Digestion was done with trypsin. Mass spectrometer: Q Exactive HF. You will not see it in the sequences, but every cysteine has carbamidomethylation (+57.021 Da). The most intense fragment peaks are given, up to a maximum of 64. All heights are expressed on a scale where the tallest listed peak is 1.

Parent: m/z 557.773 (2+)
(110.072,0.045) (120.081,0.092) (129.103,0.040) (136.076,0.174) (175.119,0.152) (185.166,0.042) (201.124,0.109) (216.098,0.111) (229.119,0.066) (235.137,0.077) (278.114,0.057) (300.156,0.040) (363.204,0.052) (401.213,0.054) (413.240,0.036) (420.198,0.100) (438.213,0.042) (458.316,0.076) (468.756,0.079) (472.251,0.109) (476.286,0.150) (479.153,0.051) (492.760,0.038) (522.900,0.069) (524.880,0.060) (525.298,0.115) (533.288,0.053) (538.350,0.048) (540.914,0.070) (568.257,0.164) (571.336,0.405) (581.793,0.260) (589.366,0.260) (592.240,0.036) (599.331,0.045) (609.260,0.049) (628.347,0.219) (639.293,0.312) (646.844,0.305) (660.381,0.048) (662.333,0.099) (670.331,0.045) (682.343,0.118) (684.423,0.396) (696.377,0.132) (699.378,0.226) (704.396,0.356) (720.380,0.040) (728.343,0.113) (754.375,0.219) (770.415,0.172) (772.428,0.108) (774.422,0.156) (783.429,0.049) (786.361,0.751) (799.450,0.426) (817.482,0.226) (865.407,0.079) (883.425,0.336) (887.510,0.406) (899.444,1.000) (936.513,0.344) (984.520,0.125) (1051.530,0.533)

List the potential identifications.
SQLFAMFDR, probability 0.99

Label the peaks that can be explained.
* 120.081 = imm(F)
* 175.119 = y1
* 216.098 = b2
* 568.257 = y4
* 639.293 = y5
* 786.361 = y6
* 899.444 = y7

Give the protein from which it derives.
ABC transporter, putative (BN1205_004260, A0A0F7VCT1, Toxoplasma gondii), residues 362 to 370 (not unique: other genes encoding it, 1).

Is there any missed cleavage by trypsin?
Missed sites: 0.

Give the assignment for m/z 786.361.
m/z 786.361 is labelled y6, which refers to the last 6 residues (FAMFDR), charge 1+.